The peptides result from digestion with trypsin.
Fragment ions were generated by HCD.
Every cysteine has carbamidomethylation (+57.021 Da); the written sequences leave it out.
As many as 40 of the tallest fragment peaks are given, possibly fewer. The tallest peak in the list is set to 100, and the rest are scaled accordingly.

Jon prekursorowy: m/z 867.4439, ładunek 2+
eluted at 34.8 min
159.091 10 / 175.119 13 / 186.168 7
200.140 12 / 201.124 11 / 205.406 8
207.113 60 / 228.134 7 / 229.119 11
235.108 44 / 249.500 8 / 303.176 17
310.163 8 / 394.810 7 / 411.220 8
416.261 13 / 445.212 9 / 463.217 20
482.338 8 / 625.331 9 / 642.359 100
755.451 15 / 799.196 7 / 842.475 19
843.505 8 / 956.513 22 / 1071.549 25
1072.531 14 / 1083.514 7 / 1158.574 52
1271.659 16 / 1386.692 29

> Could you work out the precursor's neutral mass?
Using (m/z − 1.00728) × 2, the mass is 1732.873 Da.

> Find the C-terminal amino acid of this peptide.
R = arginine.

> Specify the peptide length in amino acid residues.
Its length is 15 residues.

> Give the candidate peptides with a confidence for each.
SFIDLSDNSIPEIQR
Est. probability: 99%
Next best: nothing close

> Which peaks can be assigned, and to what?
y5 (642.36), a2 (207.11), y10 (1158.57), b2 (235.11), y12 (1386.69), y9 (1071.55), y8 (956.51), b4 (463.22), y7 (842.48), y2 (303.18), y11 (1271.66), y6 (755.45), y3 (416.26), y1 (175.12), int LS (201.12), int ID (229.12), b4-H2O (445.21), y5-NH3 (625.33)

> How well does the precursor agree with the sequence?
Calculation gives m/z 867.4389, hence an error of +5.8 ppm.

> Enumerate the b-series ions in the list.
b2 and b4.

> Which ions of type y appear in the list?
y1, y2, y3, y5, y6, y7, y8, y9, y10, y11 and y12.

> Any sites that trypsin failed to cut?
None present.